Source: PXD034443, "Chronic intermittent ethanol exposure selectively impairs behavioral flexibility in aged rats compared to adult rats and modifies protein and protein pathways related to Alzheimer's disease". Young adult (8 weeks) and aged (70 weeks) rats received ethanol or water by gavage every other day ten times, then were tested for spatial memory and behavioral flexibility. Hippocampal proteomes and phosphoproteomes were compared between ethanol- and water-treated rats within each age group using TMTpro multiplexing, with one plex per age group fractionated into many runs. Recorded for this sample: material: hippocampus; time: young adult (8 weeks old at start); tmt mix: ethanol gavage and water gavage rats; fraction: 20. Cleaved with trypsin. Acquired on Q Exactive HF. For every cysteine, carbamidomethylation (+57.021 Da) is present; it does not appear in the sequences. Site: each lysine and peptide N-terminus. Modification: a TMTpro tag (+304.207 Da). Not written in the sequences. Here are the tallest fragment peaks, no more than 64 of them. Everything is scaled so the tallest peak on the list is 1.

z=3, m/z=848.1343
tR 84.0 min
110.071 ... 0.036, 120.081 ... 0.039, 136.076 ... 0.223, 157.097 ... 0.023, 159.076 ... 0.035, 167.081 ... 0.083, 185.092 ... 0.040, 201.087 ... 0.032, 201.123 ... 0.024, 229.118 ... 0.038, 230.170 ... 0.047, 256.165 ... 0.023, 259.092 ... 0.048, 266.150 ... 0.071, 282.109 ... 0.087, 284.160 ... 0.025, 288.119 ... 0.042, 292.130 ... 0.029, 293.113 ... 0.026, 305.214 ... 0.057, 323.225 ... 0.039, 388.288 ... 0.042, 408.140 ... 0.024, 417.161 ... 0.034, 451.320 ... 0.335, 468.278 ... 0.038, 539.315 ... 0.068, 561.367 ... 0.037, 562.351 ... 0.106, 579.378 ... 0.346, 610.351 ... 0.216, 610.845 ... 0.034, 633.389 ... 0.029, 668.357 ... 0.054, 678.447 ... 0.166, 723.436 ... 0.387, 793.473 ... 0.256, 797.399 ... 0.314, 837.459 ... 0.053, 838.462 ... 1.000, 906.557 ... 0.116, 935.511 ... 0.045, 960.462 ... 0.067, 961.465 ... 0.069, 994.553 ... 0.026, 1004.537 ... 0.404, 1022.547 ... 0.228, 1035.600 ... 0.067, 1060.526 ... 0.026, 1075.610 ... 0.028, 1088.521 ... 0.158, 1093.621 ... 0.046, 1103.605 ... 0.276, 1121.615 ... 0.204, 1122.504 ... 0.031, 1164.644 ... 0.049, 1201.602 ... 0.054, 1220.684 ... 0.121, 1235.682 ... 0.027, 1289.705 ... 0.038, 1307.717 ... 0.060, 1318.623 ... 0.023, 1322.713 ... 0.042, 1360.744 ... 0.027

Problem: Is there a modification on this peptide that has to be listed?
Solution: No modification to report.

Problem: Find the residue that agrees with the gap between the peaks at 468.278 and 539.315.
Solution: The distance between the peaks is 71.037, which fits the residue mass of alanine (A), 71.037.

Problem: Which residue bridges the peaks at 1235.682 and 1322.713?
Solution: Subtraction gives 87.031, which matches the residue mass of serine (S) (87.032).

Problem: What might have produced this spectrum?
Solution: YAAIDPSVVSAEELDVQK (high, 99%)

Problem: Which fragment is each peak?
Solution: 136.08 Y immonium, 157.10 internal-PS-CO, 159.08 internal-SA, 167.08 internal-PS-H2O, 185.09 internal-PS, 201.09 internal-AE, 201.12 internal-ID-CO, 229.12 internal-ID, 256.17 internal-AAI, 259.09 internal-EE, 266.15 internal-PSV-H2O, 284.16 internal-PSV, 288.12 internal-SAE, 305.21 tag ion, 417.16 internal-SAEE, 451.32 y1+, 468.28 b1+, 539.32 b2+, 561.37 y2-H2O+, 562.35 y2-NH3+, 579.38 y2+, 610.35 b3+, 678.45 y3+, 723.44 b4+, 793.47 y4+, 838.46 b5+, 906.56 y5+, 935.51 b6+, 994.55 a7+, 1004.54 b7-H2O+, 1022.55 b7+, 1035.60 y6+, 1093.62 a8+, 1103.61 b8-H2O+, 1121.62 b8+, 1164.64 y7+, 1220.68 b9+, 1235.68 y8+, 1289.71 b10-H2O+, 1307.72 b10+, 1322.71 y9+, 1360.74 b11-H2O+

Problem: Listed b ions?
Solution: b1, b2, b3, b4, b5, b6, b7, b8, b9 and b10.

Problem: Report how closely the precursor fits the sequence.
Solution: The mass error is -0.5 ppm, as the calculated m/z is 848.1347.

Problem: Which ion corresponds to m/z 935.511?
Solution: Identity of m/z 935.511: b6+ - the first 6 residues (YAAIDP), charge 1+.

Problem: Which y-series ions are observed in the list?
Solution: y1, y2, y3, y4, y5, y6, y7, y8 and y9.